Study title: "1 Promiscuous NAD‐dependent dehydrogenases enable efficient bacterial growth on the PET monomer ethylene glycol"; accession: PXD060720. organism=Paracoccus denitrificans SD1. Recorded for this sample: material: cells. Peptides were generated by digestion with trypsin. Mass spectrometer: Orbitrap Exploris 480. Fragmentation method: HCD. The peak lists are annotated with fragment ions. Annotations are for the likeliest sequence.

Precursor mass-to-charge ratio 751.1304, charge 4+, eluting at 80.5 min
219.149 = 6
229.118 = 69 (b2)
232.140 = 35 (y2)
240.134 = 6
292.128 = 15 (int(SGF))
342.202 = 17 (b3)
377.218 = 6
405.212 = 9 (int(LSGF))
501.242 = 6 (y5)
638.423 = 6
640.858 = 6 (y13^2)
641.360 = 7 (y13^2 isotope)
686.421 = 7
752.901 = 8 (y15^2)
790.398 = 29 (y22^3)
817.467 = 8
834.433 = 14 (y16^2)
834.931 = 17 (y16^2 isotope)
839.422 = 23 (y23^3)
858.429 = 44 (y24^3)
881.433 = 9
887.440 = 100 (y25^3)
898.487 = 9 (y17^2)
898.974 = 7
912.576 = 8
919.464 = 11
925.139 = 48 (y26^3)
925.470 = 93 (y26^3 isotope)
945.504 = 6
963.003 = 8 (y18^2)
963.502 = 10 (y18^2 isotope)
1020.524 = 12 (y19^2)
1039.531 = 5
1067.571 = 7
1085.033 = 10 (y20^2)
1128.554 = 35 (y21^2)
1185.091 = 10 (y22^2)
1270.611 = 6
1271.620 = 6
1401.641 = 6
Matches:
1. DILSGFLSEDEKYSHGRPVGVTIGPDGR - very strong, 99%
Elemental formula: C131H205N37O44
Calculated monoisotopic mass: 3000.4941 Da
Cleavages seen: 15 of 27
From protein: Putative L-sorbosone dehydrogenase (Pden_1949, A1B3E7)
Position in protein: 384-411
Measured neutral mass: 3000.492 Da